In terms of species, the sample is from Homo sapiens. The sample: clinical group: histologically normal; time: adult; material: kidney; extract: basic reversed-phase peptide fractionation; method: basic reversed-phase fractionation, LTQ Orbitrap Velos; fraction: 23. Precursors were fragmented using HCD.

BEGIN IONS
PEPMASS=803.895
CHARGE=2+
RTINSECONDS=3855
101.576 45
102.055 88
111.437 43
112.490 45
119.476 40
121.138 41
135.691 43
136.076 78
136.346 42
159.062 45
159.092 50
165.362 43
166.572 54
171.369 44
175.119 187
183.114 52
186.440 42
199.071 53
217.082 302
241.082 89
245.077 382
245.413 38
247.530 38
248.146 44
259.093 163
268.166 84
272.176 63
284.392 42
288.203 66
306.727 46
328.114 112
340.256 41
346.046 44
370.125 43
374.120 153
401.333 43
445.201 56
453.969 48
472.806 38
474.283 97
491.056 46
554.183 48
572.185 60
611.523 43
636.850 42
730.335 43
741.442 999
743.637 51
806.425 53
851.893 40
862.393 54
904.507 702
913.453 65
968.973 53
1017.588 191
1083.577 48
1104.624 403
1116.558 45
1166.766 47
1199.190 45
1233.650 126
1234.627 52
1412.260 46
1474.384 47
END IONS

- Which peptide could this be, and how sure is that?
  DEEESLYPAVWLR, confident, 99%

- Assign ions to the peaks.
  y1 (175.119), y2 (288.203), y3 (474.283), y6 (741.442), y7 (904.507), y8 (1017.588), y9 (1104.624), b2 (245.077), b3 (374.120), b5-H2O (572.185), a2 (217.082), internal-EE-H2O (241.082), internal-EE (259.093), internal-PAV (268.166), immonium E (102.055), immonium Y (136.076), immonium W (159.092)